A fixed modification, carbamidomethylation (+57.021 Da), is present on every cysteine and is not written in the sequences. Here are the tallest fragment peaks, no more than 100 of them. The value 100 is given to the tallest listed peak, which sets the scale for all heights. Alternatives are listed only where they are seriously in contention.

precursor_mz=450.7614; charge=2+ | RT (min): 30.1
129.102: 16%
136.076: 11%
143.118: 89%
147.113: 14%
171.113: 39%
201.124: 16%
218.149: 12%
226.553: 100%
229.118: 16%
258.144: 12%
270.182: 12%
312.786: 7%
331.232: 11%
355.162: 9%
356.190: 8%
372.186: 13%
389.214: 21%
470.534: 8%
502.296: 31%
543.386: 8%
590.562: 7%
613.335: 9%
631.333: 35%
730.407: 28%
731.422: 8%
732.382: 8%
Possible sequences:
1. GLVEINQK: almost certain
PTMs: none
Chemical formula: C39H69N11O13
Calculated monoisotopic mass: 899.5076 Da
Cleavages seen: 5 of 7
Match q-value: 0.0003
Protein's organism: Fervidobacterium pennivorans
Residues the ladder does not order: G1-L2, N6-Q7
Matched peaks: 129.102 = y1-H2O, 143.118 = a2, 147.113 = y1, 171.113 = b2, 201.124 = internal VE-CO, 229.118 = internal VE, 258.144 = y2-NH3, 270.182 = b3, 356.190 = internal INQ, 372.186 = y3-NH3, 389.214 = y3, 502.296 = y4, 613.335 = y5-H2O, 631.333 = y5, 730.407 = y6

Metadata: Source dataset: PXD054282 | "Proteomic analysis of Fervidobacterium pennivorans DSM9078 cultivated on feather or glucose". The sample was prepared from Fervidobacterium pennivorans DSM 9078. Experimental condition: strain: DSM 9078; genome: CP003260. Peptides were generated by digestion with trypsin. Spectrometer: Orbitrap Exploris 480.